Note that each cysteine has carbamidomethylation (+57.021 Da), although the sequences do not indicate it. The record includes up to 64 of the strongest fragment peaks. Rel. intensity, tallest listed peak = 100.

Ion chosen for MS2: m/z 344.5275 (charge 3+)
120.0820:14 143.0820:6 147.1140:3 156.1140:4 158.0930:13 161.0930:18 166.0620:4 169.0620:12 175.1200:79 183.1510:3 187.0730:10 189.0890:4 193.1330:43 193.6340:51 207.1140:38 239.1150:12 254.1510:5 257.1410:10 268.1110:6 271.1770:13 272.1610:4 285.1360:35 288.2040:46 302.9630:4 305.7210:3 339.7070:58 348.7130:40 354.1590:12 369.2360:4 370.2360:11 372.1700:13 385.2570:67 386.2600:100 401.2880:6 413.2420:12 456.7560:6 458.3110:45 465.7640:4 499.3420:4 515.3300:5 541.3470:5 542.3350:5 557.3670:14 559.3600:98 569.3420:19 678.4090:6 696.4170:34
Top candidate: TSFHTGLLR
Chance of being right: 99%
Modifications: none
Chemical formula: C46H74N14O13
Precursor mass error: +4.5 ppm
Intensity explained: 59%
Neutral mass: 1030.561 Da
Peak identities: 559.36 [y5], 175.12 [y1], 339.71 [y6-H2O++], 288.20 [y2], 458.31 [y4], 348.71 [y6++], 285.14 [internal FH], 696.42 [y6], 161.09 [a2], 120.08 [Imm-F], 271.18 [y2-NH3], 372.17 [internal SFH], 158.09 [y1-NH3], 239.12 [internal HT], 354.16 [internal SFH-H2O], 413.24 [y7-H2O++], 257.14 [internal FH-CO], 678.41 [y6-H2O], 456.76 [y8-H2O++], 401.29 [y3], 541.35 [y5-H2O], 254.15 [internal TGL-H2O], 542.34 [y5-NH3], 465.76 [y8++], 189.09 [b2], 272.16 [internal TGL]

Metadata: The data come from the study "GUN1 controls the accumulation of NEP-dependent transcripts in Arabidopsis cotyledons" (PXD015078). Origin (species): Arabidopsis thaliana. Soluble protein extracts from 6-day-old seedlings grown on plates with or without the plastid translation inhibitor lincomycin were analysed by DDA proteomics to find chloroplast transit peptide fragments. Wild type and gun1 mutants were compared; the runs here are wild type (Col-0) only. Soluble proteins from ground 6 DAS seedlings in HEPES buffer, short SDS-PAGE, in-gel trypsin digestion; nanoLC on a 40 cm C18 column, 60 min gradient, Q Exactive HF DDA (top 30). Recorded for this sample: strain: Col-0; genotype: wild type; material: seedlings (cotyledons); treatment: lincomycin; time: 6 days after sowing; extract: soluble protein fraction. Digestion protease: trypsin.